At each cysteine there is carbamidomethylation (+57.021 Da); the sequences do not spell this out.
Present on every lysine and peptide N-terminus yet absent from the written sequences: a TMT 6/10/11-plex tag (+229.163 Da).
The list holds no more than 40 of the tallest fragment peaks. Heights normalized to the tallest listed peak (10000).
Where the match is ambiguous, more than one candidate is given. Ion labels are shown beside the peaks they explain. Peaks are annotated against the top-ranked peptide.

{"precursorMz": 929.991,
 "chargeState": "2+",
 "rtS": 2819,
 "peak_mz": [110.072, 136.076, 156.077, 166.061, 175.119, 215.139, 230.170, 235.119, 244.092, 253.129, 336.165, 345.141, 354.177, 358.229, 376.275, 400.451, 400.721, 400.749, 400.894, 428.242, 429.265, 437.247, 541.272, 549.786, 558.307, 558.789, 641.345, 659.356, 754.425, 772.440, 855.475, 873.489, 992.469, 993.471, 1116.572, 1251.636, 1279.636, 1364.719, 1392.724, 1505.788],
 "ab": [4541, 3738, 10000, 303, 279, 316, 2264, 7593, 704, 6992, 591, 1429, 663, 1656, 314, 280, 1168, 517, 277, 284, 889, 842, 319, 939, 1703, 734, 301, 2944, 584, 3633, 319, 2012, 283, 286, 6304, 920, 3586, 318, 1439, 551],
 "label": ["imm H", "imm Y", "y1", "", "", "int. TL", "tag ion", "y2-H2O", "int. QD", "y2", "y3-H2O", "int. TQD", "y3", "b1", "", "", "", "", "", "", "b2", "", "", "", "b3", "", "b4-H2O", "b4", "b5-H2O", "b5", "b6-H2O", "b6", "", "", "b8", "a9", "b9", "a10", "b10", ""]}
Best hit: QAETLTQDYIITPH (99%)
Molecular formula: C80[13C]4H132N19[15N]O27; Explained intensity: 90%; Cleavages seen: 12 of 13; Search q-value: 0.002; Cleavage: one end was not made by the enzyme; Order not shown by the fragments: Q7-D8

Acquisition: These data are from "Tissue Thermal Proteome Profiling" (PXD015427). The sample under study is from Rattus norvegicus. Digestion protease: trypsin. MS/MS on Q Exactive, fragmentation by HCD.